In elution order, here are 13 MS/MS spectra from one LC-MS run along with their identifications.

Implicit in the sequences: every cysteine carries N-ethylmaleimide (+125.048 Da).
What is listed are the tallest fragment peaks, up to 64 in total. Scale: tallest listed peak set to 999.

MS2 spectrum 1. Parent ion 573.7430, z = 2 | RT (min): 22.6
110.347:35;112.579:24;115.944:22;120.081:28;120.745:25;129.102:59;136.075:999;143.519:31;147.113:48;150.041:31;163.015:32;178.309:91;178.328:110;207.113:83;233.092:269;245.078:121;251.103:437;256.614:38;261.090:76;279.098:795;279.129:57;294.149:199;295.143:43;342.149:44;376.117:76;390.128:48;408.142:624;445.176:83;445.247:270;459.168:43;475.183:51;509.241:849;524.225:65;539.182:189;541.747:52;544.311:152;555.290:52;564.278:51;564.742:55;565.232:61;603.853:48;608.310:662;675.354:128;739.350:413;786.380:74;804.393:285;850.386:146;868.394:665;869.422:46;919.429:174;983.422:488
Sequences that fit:
  YDEMVSQM(+15.99)K (prob. 0.99)
Assigned peaks:
mz,ion
129.102,y1-H2O
136.075,immonium Y
147.113,y1
245.078,internal DE
251.103,a2
261.090,b2-H2O
279.098,b2
294.149,y2
376.117,internal DEM
390.128,b3-H2O
408.142,b3
509.241,y4
539.182,b4
541.747,precursor-CH4SO^2
544.311,y5-CH4SO
564.742,precursor-H2O^2
565.232,precursor-NH3^2
608.310,y5
675.354,y6-CH4SO
739.350,y6
804.393,y7-CH4SO
850.386,y7-H2O
868.394,y7
983.422,y8

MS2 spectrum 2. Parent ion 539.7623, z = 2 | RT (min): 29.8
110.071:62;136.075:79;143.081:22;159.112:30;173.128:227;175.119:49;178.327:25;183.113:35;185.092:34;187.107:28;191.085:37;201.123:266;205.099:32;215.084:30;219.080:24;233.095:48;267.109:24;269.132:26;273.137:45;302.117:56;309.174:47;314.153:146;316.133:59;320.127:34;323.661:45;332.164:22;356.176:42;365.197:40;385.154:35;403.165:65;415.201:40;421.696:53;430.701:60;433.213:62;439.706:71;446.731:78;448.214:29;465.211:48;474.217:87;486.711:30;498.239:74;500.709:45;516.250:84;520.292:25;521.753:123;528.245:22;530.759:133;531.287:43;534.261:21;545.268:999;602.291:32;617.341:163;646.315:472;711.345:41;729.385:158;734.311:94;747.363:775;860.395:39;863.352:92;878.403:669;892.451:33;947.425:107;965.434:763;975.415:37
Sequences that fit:
  ISMTTPSGER (prob. 0.99)
Assigned peaks:
mz,ion
173.128,a2
175.119,y1
183.113,b2-H2O
185.092,internal PS
191.085,internal SM-CO
201.123,b2
205.099,internal MT-CO
215.084,internal MT-H2O
219.080,internal SM
233.095,internal MT
273.137,y5^2
302.117,internal SMT-H2O
314.153,b3-H2O
320.127,internal SMT
323.661,y6^2
332.164,b3
415.201,b4-H2O
430.701,y8-H2O^2
433.213,b4
439.706,y8^2
448.214,y4
474.217,y9-H2O^2
516.250,b5-H2O
528.245,y5-NH3
530.759,precursor-H2O^2
534.261,b5
545.268,y5
646.315,y6
747.363,y7
860.395,y8-H2O
878.403,y8
947.425,y9-H2O
965.434,y9

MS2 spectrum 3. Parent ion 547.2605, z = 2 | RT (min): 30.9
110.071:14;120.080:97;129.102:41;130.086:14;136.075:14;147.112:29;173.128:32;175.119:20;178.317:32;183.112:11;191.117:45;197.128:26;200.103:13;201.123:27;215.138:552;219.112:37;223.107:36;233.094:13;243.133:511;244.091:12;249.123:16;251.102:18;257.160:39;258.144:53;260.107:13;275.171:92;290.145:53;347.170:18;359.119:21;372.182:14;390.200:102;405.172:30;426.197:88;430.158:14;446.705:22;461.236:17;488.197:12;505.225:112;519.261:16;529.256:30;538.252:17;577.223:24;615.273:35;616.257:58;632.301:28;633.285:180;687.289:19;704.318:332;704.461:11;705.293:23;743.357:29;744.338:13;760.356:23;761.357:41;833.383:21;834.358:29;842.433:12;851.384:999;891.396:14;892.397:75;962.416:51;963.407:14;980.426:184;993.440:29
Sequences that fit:
  LEFAQDDQK (prob. 0.99)
Assigned peaks:
mz,ion
120.080,immonium F
129.102,y1-H2O
130.086,y1-NH3
147.112,y1
191.117,internal FA-CO
200.103,internal AQ
215.138,a2
219.112,internal FA
243.133,b2
244.091,internal QD
257.160,y2-H2O
258.144,y2-NH3
275.171,y2
347.170,internal FAQ
359.119,internal QDD
372.182,y3-H2O
390.200,b3
426.197,y7^2
430.158,internal AQDD
461.236,b4
488.197,y4-NH3
505.225,y4
538.252,precursor-H2O^2
615.273,y5-H2O
616.257,y5-NH3
633.285,y5
687.289,b6-NH3
704.318,b6
833.383,y7-H2O
834.358,y7-NH3
851.384,y7
962.416,y8-H2O
963.407,y8-NH3
980.426,y8

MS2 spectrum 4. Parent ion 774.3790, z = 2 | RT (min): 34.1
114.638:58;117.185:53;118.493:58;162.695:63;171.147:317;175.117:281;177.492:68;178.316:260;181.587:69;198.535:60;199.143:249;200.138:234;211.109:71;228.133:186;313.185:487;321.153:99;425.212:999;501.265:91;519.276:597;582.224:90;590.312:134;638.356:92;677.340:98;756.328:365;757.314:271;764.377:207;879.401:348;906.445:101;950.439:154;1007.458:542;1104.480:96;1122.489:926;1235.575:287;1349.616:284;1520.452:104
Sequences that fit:
  VVNLDGADSSAPSTSK (prob. 0.99)
Assigned peaks:
mz,ion
171.147,a2
199.143,b2
200.138,internal NL-CO
228.133,internal NL
313.185,b3
501.265,y5-H2O
519.276,y5
590.312,y6
677.340,y7
764.377,y8
879.401,y9
950.439,y10
1007.458,y11
1104.480,y12-H2O
1122.489,y12
1235.575,y13
1349.616,y14

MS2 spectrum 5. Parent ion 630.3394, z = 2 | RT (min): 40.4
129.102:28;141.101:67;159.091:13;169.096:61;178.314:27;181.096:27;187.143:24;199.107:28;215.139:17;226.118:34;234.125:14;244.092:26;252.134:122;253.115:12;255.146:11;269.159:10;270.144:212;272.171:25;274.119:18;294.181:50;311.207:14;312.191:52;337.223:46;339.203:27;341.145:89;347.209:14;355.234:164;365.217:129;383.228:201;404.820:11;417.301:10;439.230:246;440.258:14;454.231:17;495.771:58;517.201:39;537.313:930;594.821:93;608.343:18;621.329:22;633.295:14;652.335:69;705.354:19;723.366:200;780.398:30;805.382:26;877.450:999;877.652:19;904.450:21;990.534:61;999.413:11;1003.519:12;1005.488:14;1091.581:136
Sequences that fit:
  APTLPQDPPAPR (prob. 0.99)
Assigned peaks:
mz,ion
141.101,a2
169.096,b2
181.096,internal PT-H2O
187.143,internal TL-CO
199.107,internal PT
215.139,internal TL
226.118,internal PQ
244.092,internal QD
252.134,b3-H2O
255.146,y2-NH3
270.144,b3
272.171,y2
294.181,internal PTL-H2O
312.191,internal PTL
339.203,internal LPQ
341.145,internal PQD
355.234,a4
365.217,b4-H2O
383.228,b4
439.230,y8^2
440.258,y4
454.231,internal LPQD
495.771,y9^2
537.313,y5
594.821,y11^2
608.343,b6
621.329,precursor-H2O^2
652.335,y6
705.354,b7-H2O
723.366,b7
780.398,y7
877.450,y8
990.534,y9
1091.581,y10

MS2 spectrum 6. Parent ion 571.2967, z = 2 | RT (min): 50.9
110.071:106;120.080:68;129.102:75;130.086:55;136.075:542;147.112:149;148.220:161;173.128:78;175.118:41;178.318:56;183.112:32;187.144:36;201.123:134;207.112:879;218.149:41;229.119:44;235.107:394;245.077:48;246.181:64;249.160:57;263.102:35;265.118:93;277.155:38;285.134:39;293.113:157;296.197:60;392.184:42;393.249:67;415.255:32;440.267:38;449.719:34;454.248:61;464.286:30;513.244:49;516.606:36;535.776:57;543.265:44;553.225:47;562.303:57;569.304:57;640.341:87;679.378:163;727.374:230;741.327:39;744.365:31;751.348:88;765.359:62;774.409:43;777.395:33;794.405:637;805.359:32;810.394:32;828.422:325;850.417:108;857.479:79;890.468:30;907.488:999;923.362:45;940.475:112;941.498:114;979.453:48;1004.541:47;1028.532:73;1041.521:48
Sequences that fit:
  AYLDNTAFVK (prob. 0.99)
Assigned peaks:
mz,ion
120.080,immonium F
129.102,y1-H2O
130.086,y1-NH3
136.075,immonium Y
147.112,y1
201.123,internal LD-CO
207.112,a2
229.119,internal LD
235.107,b2
246.181,y2
249.160,internal YL-CO
277.155,internal YL
392.184,internal YLD
393.249,y3
454.248,y8^2
464.286,y4
535.776,y9^2
679.378,y6
794.405,y7
890.468,y8-NH3
907.488,y8

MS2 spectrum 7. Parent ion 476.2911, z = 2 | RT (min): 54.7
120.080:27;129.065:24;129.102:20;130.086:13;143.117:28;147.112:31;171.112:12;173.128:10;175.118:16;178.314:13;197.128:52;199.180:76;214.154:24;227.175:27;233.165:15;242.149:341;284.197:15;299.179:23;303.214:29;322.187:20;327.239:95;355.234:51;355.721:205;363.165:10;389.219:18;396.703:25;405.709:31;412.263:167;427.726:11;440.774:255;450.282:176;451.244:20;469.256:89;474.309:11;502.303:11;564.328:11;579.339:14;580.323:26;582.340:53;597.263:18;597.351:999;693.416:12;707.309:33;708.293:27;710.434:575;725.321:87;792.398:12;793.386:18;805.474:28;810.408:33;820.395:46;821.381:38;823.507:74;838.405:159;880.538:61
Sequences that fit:
  AGLIFFRK (prob. 0.99)
Assigned peaks:
mz,ion
120.080,immonium F
129.065,b2
129.102,y1-H2O
130.086,y1-NH3
143.117,internal GL-CO
147.112,y1
171.112,internal GL
199.180,internal LI-CO
214.154,a3
227.175,internal LI
242.149,b3
284.197,internal GLI
299.179,y4^2
303.214,y2
327.239,a4
355.234,b4
355.721,y5^2
412.263,y6^2
440.774,y7^2
450.282,y3
451.244,internal FFR
474.309,a5
502.303,b5
564.328,internal IFFR
579.339,y4-H2O
580.323,y4-NH3
597.351,y4
710.434,y5
805.474,b7
880.538,y7

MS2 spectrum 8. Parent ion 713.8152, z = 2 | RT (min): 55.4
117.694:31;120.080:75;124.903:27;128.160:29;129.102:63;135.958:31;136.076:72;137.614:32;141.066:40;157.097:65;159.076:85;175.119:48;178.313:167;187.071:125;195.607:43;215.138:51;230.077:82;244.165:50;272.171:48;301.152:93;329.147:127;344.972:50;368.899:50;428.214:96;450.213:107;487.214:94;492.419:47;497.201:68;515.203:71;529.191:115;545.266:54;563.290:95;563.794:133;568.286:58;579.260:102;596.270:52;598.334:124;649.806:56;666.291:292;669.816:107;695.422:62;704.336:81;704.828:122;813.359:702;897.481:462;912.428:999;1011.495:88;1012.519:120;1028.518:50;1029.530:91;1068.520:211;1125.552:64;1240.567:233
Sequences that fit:
  GEDGGVVFSEMSGR (prob. 0.99)
Assigned peaks:
mz,ion
120.080,immonium F
129.102,internal GV-CO
157.097,internal GV
159.076,a2
175.119,y1
187.071,b2
230.077,internal DGG
329.147,internal DGGV
450.213,y4
487.214,a6
497.201,b6-H2O
515.203,b6
579.260,y5
596.270,b7-H2O
666.291,y6
813.359,y7
912.428,y8
1011.495,y9
1068.520,y10
1125.552,y11
1240.567,y12

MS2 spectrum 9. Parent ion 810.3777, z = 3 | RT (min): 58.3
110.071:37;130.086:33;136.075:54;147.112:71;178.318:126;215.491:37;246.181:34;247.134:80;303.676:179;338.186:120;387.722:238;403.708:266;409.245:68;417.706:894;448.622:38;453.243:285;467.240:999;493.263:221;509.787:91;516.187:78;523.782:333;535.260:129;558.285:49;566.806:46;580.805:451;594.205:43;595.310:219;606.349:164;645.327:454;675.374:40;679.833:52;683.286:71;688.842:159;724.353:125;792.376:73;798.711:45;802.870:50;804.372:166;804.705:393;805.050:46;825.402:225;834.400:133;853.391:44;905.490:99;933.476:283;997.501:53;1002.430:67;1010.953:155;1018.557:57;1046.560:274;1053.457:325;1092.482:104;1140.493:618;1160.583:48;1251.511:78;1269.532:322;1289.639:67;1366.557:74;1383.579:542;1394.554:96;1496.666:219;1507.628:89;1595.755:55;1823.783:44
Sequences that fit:
  RQAHLCVLNESCTEGEYVK (prob. 0.99)
Assigned peaks:
mz,ion
110.071,immonium H
130.086,y1-NH3
136.075,immonium Y
147.112,y1
246.181,y2
247.134,b4^2
303.676,b5^2
409.245,y3
417.706,b6^2
467.240,b7^2
493.263,b4
523.782,b8^2
580.805,b9^2
595.310,y5
606.349,b5
645.327,b10^2
679.833,b11-H2O^2
683.286,y11-H2O^2
688.842,b11^2
724.353,y6
802.870,b12^2
804.372,precursor-H2O^3
804.705,precursor-NH3^3
825.402,y7
834.400,b6
853.391,b13^2
933.476,b7
1002.430,b16-NH3^2
1010.953,b16^2
1018.557,a8
1046.560,b8
1053.457,y8
1092.482,b17^2
1140.493,y9
1251.511,y10-H2O
1269.532,y10
1289.639,b10
1366.557,y11-NH3
1383.579,y11
1496.666,y12
1823.783,y14

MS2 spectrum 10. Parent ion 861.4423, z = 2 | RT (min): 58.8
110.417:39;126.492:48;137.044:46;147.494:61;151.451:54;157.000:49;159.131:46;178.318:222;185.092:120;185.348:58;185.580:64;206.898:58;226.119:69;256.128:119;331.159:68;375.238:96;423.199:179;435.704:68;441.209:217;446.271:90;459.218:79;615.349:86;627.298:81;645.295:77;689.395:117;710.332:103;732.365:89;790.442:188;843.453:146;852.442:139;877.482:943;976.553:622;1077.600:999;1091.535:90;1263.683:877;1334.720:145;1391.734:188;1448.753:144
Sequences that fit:
  TTAGGAWTVSTTAAATVR (prob. 0.99)
Assigned peaks:
mz,ion
185.092,b2-H2O
256.128,b3-H2O
331.159,b4
375.238,y3
441.209,b6-H2O
446.271,y4
459.218,b6
627.298,b7-H2O
645.295,b7
689.395,y7
790.442,y8
852.442,precursor-H2O^2
877.482,y9
976.553,y10
1077.600,y11
1263.683,y12
1334.720,y13
1391.734,y14
1448.753,y15

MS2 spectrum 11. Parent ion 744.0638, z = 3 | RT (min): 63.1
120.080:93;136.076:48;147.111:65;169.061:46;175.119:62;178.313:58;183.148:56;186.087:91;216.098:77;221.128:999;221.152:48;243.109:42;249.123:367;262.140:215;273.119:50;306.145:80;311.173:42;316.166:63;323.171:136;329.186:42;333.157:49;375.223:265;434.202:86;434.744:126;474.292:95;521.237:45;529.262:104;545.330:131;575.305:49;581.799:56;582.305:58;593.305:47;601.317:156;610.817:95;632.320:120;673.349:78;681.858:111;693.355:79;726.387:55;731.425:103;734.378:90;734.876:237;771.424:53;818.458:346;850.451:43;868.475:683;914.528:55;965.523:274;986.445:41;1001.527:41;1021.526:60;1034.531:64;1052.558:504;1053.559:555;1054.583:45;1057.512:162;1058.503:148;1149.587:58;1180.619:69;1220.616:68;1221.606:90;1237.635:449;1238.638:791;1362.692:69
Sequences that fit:
  NTIIAHNGSIQNVPGIPDELK (prob. 0.90)
Assigned peaks:
mz,ion
147.111,y1
216.098,b2
311.173,b3-H2O
329.186,b3
434.744,y8^2
575.305,b11^2
601.317,y5
632.320,b12^2
673.349,b13-NH3^2
681.858,b13^2
771.424,y7
850.451,y8-H2O
868.475,y8
1021.526,b10
1149.587,b11
1362.692,b13

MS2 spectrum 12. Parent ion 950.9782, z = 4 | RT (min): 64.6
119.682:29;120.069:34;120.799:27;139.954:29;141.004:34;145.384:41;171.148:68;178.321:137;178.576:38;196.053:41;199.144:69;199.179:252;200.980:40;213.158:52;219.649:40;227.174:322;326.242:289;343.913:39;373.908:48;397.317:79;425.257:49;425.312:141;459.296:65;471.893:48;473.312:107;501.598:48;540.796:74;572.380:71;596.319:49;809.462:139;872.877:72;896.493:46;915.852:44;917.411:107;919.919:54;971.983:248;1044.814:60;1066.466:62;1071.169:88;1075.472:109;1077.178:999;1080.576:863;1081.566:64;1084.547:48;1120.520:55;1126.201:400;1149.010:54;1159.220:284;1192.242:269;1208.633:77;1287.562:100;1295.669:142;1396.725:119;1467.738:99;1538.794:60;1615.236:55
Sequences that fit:
  LIVVFPGGGRPAYGADSSNPYGSAATSQPSSPSTVHIR (prob. 0.90)
Assigned peaks:
mz,ion
171.148,internal VV-CO
199.144,internal VV
199.179,a2
213.158,internal IV
227.174,b2
326.242,b3
397.317,a4
425.257,y3
425.312,b4
459.296,internal IVVF
540.796,y10^2
572.380,b5
809.462,y7
896.493,y8
971.983,y19^2
1044.814,y32^3
1077.178,y33^3
1080.576,y10
1126.201,y34^3
1159.220,y35^3
1192.242,y36^3
1208.633,y11
1295.669,y12
1396.725,y13
1467.738,y14
1538.794,y15

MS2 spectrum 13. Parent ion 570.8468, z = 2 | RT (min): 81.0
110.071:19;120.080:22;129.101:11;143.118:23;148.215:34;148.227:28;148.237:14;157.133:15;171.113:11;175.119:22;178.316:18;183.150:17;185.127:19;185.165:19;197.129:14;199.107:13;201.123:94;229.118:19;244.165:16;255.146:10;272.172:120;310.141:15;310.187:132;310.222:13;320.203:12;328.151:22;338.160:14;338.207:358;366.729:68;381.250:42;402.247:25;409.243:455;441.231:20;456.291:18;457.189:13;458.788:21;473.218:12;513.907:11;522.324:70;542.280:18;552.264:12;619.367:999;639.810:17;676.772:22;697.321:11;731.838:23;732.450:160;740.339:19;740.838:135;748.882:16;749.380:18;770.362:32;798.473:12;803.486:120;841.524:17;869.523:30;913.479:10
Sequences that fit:
  (-17.03)-QLLALPLHPR (prob. 0.99)
Assigned peaks:
mz,ion
110.071,immonium H
157.133,internal LA-CO
175.119,y1
185.127,internal LA
197.129,a2
255.146,y2-NH3
272.172,y2
310.187,y5^2
338.207,b3
366.729,y6^2
381.250,a4
402.247,y7^2
409.243,b4
458.788,y8^2
522.324,b5
619.367,y5
732.450,y6
803.486,y7
841.524,a8
869.523,b8

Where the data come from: Species in the dataset: Yarrowia lipolytica and Rhodotorula toruloides. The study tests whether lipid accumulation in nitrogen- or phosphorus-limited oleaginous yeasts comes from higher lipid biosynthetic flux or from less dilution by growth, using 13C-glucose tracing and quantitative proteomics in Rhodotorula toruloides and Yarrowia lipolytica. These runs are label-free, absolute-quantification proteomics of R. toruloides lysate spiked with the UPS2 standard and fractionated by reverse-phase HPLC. The sample: strain: IFO0880; material: cells; method: label-free data-dependent acquisition, Orbitrap Fusion Lumos. Peptides were generated by digestion with trypsin. The fragmentation method was HCD.